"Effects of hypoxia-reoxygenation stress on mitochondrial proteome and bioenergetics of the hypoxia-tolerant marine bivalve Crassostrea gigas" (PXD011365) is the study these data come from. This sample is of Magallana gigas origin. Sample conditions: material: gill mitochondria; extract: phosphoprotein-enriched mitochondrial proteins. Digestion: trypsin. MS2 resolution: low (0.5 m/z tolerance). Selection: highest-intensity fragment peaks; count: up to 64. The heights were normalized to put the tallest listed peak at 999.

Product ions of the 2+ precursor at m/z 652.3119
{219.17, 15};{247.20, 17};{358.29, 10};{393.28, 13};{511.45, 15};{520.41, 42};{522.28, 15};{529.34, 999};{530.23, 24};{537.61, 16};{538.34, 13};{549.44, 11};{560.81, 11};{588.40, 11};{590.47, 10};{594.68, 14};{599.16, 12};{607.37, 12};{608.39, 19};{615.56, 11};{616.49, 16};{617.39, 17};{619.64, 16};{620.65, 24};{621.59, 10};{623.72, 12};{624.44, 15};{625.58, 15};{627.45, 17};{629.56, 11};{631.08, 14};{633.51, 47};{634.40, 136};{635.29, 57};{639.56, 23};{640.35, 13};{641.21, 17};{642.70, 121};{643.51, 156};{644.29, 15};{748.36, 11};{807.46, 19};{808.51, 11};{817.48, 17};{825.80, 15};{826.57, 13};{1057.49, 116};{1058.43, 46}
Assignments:
m/z 1057.49: y11
m/z 529.34: y11++
m/z 520.41: y11-H2O++
m/z 634.40: a7
m/z 643.51: precursor-H2O++
m/z 1058.43: y11 iso1
Potential peptides:
#1 FVPSSGSSASSYK (prob. 0.85)
Modified residues: none
Elemental formula: C57H86N14O21
Calculated mass: 1302.6092 Da
Precursor error: +0.0 ppm
Intensity explained: 65%
Bond coverage: 1 of 12
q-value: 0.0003
Measured neutral mass: 1302.609 Da
Residues the ladder does not order: F1-V2, P3-K13